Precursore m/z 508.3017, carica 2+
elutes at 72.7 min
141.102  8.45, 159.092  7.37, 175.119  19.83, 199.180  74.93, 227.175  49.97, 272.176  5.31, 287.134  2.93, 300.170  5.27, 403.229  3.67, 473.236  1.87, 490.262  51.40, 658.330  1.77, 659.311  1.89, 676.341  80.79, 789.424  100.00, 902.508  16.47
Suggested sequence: LLLWSVER (prob. 99%)
Formula: C48H78N12O12 | Share of listed intensity explained: 98% | Residues whose order the peaks leave open: V6-E7
Assignments:
141.102  8.45 "none", 159.092  7.37 "imm W", 175.119  19.83 "y1", 199.180  74.93 "a2", 227.175  49.97 "b2", 272.176  5.31 "LW-CO internal", 287.134  2.93 "y2-NH3", 300.170  5.27 "LW internal", 403.229  3.67 "y3", 473.236  1.87 "y4-NH3", 490.262  51.40 "y4", 658.330  1.77 "y5-H2O", 659.311  1.89 "y5-NH3", 676.341  80.79 "y5", 789.424  100.00 "y6", 902.508  16.47 "y7"

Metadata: Ancient dental calculus from individuals at archaeological sites in the Eastern Eurasian steppe was analysed by shotgun proteomics to detect dietary milk proteins. The aim was to date the onset of ruminant and horse dairying across about 5000 years. The sample: organism: Homo sapiens (ancient); material: dental calculus; extract: demineralized, SP3 protein extraction. The proteins underwent trypsin digestion. The instrument was Q Exactive.